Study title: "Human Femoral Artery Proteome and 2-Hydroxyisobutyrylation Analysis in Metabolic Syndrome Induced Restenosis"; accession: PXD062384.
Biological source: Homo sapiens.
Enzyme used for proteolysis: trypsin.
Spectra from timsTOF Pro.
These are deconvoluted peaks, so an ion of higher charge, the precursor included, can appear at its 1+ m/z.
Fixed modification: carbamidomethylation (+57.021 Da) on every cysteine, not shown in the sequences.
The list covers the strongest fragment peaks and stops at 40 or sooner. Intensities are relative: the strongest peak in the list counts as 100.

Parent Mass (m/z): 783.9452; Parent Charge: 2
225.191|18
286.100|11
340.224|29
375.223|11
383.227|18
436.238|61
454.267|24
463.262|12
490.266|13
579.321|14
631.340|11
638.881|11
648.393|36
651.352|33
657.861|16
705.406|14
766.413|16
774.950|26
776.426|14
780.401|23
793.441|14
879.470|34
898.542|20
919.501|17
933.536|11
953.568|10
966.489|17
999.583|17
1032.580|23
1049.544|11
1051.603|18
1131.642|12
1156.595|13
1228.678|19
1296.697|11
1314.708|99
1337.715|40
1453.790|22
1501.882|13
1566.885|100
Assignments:
y4: 436.238
y6 +LV: 648.393
y8 +LH: 898.542
y9 +T: 999.583
y13: 1314.708
y13^2: 657.861
b3 +(+26)-LLS: 340.224
b5 +GG: 454.267
b9: 919.501
b10 +L: 1032.580
b11 +V: 1131.642
y13-18: 1296.697
b7-18: 651.352
p-18^2: 774.950
p: 1566.885
Proposed peptide: (+26)-LLSGGNTLHLVSTTK
Confidence: 0.85
Modified residues: an acetaldehyde adduct on the N-terminus; Precursor mass error: -1.2 ppm; Intensity explained: 56%; Bonds covered: 8 of 14; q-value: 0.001; Precursor neutral mass: 1565.876 Da; Residues the ladder does not order: L1-L2, L8-H9, S12-K15